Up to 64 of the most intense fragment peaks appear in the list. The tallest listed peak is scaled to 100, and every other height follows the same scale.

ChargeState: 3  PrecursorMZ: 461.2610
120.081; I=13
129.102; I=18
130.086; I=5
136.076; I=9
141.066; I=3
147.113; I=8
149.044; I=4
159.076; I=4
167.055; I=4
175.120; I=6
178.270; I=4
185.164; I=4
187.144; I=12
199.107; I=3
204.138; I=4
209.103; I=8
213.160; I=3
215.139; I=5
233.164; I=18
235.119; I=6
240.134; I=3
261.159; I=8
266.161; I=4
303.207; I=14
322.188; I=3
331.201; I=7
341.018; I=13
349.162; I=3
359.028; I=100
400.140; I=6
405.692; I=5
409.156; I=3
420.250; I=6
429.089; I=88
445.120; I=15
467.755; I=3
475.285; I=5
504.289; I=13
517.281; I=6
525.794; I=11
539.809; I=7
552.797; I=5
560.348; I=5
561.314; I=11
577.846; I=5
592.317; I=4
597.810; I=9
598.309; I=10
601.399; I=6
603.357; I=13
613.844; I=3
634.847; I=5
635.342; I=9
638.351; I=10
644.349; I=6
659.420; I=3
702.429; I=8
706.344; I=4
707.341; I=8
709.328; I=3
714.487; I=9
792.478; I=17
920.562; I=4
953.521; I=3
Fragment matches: y1 175.120, y4 504.289, y5 603.357, y6 702.429, y7 2+ 420.250, y8 953.521, y9 2+ 525.794, y10 2+ 561.314, y11 2+ 634.847, b2 261.159, y9-NH3 2+ 517.281, y10-NH3 2+ 552.797, a2 233.164, int PNH 349.162, imm. F 120.081
Suggested sequence: IFAPNHVVAK(carb)SR
Match probability: 0.85
Modified residues: carbamylation on K10; Theoretical neutral mass: 1380.7626 Da; Error: -1.0 ppm; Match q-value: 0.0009; Protein's organism: Mus musculus; Stretches of unproven order: A9-S11

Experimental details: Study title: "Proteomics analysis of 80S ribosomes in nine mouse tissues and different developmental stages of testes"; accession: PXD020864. The biological source of the sample is Mus musculus. Sample conditions: material: kidney; time: adult; extract: 80S ribosome (monosome) proteins. Enzyme: trypsin. Instrument: Orbitrap Fusion Lumos; fragmentation: HCD.